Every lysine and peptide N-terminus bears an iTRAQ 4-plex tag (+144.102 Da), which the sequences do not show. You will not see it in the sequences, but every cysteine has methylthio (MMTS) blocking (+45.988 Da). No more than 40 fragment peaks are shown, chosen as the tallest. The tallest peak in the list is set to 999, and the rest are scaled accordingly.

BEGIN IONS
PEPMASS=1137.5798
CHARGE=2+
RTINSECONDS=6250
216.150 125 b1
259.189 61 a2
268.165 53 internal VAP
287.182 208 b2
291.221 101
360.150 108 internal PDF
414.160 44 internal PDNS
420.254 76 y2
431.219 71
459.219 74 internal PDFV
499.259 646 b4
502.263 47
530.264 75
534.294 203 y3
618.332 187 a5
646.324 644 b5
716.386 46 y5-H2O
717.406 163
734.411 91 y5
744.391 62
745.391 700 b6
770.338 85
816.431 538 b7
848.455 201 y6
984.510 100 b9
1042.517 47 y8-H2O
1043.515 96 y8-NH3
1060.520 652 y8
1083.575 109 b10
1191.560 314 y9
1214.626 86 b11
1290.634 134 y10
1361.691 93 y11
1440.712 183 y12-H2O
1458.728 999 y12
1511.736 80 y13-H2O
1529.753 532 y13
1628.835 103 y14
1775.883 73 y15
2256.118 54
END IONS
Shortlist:
1) AAPDFVAPAVMPDNSINEK: near certain
Precursor mass error: -6.8 ppm
Backbone bonds with an ion: 14 of 18
Species: Acidithiobacillus ferrooxidans
Observed mass: 2273.145 Da
Residues whose order the peaks leave open: P3-D4, P12-D13, S15-I16, E18-K19

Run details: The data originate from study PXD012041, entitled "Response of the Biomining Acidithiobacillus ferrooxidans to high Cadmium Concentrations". The sample originates from Acidithiobacillus ferrooxidans ATCC 53993. Cleaved with trypsin. Spectra from TripleTOF 5600.